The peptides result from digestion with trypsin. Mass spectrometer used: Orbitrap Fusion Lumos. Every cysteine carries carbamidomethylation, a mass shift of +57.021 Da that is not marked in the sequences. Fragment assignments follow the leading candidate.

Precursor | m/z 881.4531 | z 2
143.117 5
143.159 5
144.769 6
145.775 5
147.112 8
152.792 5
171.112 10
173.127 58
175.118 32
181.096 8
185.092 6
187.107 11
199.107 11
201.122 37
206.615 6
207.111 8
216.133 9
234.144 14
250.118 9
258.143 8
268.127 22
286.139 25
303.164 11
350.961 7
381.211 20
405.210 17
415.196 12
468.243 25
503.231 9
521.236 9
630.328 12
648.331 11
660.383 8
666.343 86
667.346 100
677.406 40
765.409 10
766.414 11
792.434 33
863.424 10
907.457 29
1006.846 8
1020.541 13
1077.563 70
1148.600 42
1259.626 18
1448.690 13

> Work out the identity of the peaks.
143.12	int. LG-CO
171.11	int. LG
173.13	a_2
175.12	y_1
201.12	b_2
286.14	int. LGD
468.24	b_5-H2O
660.38	y_5-NH3
677.41	y_5
792.43	y_6
907.46	y_7
1020.54	y_8
1077.56	y_9
1148.60	y_10
1259.63	y_11-NH3

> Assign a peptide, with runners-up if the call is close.
SILGDQAGIDDNFLKR
Match confidence: 99%